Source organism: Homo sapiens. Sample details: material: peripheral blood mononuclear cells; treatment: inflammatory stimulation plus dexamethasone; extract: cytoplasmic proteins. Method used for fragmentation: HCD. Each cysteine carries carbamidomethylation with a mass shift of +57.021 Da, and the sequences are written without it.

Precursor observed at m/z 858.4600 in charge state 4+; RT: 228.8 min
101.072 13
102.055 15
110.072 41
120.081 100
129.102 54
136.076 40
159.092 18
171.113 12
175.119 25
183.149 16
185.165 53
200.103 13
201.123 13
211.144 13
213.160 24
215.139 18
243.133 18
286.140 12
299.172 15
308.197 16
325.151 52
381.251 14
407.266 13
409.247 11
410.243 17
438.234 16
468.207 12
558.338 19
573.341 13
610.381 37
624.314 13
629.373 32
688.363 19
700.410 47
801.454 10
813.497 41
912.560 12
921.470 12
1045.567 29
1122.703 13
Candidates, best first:
1) QAVADMAAYQLELHGIELEEPPLVLAAANVVR | 90%
Monoisotopic mass: 3429.7966 Da; Share of listed intensity explained: 43%
Explained peaks: y7 (700.41), immonium H (110.07), y8 (813.50), immonium Y (136.08), y12²⁺ (610.38), y6 (629.37), y1 (175.12), y5 (558.34), internal-PPL (308.20), immonium E (102.06), b3 (299.17), b2 (200.10), y11 (1122.70), a1 (101.07), internal-PPLV (407.27), y9 (912.56), internal-VAD (286.14), b5-NH3 (468.21)